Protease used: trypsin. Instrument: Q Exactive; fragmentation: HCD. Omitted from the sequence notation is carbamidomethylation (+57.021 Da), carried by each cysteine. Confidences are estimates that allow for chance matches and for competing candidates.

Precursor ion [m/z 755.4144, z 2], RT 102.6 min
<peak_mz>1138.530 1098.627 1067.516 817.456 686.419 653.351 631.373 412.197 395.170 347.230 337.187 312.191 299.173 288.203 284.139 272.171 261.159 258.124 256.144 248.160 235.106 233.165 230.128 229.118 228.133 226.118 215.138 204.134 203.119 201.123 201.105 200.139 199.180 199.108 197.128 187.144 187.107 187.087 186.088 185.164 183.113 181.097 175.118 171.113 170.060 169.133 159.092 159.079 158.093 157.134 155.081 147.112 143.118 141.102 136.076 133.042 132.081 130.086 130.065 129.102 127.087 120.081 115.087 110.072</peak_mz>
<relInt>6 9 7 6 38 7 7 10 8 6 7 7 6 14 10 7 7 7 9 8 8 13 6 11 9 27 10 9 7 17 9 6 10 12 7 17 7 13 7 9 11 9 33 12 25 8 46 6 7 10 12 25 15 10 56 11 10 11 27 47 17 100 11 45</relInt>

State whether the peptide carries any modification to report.
No, nothing to report.

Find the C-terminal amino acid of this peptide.
K, lysine.

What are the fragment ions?
- 147.11: y1 +K
- 248.16: y2 +T
- 347.23: y3 +V
- 631.37: y6 +GQV
- 1098.63: y10
- 284.14: b2 +WP
- 412.20: b3 +Q
- 129.10: y1-H2O
- 130.09: y1-NH3
- 395.17: b3-NH3
- 256.14: a2
- 159.09: W immonium

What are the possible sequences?
WPQPWALGQVVTK
Conf.: secure, 99%
Competing matches: nothing close

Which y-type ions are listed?
y1, y2, y3, y6 and y10.

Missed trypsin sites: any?
No site was missed.